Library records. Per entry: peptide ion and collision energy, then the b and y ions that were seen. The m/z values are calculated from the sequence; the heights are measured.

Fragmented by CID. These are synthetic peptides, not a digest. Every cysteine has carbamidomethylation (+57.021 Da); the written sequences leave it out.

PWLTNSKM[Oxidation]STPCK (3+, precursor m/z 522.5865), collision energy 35
284.139 240 = b2; 370.159 30 = y6²⁺; 397.223 60 = b3; 404.196 110 = y3;
414.224 10 = b7²⁺; 434.207 20 = y7²⁺; 477.723 30 = y8²⁺; 487.742 30 = b8²⁺;
498.271 30 = b4; 505.244 70 = y4; 534.744 30 = y9²⁺; 581.782 20 = b10²⁺;
585.268 170 = y10²⁺; 592.276 90 = y5; 612.314 20 = b5; 630.308 10 = b11²⁺;
641.810 999 = y11²⁺; 699.346 20 = b6; 710.323 20 = b12²⁺; 734.850 440 = y12²⁺;
739.311 140 = y6; 827.441 60 = b7

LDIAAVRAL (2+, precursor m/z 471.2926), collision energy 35
203.139 110 = y2; 229.118 320 = b2; 229.658 20 = y4²⁺; 342.202 450 = b3;
357.237 519 = y7²⁺; 359.240 440 = y3; 370.227 100 = b7²⁺; 405.745 759 = b8²⁺;
413.239 679 = b4; 414.751 40 = y8²⁺; 458.309 819 = y4; 484.277 310 = b5;
529.346 999 = y5; 583.345 270 = b6; 600.383 959 = y6; 713.467 529 = y7;
739.446 250 = b7; 810.483 190 = b8; 828.494 50 = y8

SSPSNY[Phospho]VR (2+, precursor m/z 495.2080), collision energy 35
175.071 250 = b2; 451.692 250 = y7²⁺; 631.260 250 = y4; 718.292 250 = y5;
815.297 999 = b7

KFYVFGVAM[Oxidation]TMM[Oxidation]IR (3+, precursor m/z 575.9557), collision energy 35
175.119 80 = y1; 276.171 40 = b2; 283.643 30 = y4²⁺; 288.203 140 = y2;
334.167 80 = y5²⁺; 343.189 20 = b5²⁺; 371.700 40 = b6²⁺; 407.685 390 = y6²⁺;
421.234 260 = b7²⁺; 435.238 380 = y3; 439.234 60 = b3; 443.203 749 = y7²⁺;
456.753 430 = b8²⁺; 492.737 40 = y8²⁺; 521.248 230 = y9²⁺; 530.270 460 = b9²⁺;
538.302 350 = b4; 566.279 759 = y4; 580.794 20 = b10²⁺; 594.782 150 = y10²⁺;
644.317 80 = y11²⁺; 646.314 80 = b11²⁺; 667.327 609 = y5; 685.371 260 = b5;
719.832 220 = b12²⁺; 725.848 60 = y12²⁺; 742.392 380 = b6; 776.374 290 = b13²⁺;
799.382 120 = y13²⁺; 814.362 410 = y6; 841.461 999 = b7; 885.399 180 = y7;
912.498 380 = b8; 1059.533 50 = b9; 1160.581 10 = b10

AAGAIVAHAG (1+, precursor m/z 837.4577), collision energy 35
284.135 70 = y3; 355.172 60 = y4; 384.224 20 = b5; 454.241 80 = y5;
483.293 60 = b6; 554.330 80 = b7; 567.325 20 = y6; 691.389 589 = b8;
695.383 60 = y8; 762.426 999 = b9

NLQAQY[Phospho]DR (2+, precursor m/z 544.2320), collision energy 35
175.119 20 = y1; 228.134 160 = b2; 290.146 60 = y2; 331.121 20 = y4²⁺;
356.193 300 = b3; 427.230 170 = b4; 430.669 300 = y6²⁺; 487.211 200 = y7²⁺;
533.176 220 = y3; 555.289 30 = b5; 661.234 270 = y4; 732.271 999 = y5;
798.318 30 = b6; 860.330 190 = y6; 913.345 40 = b7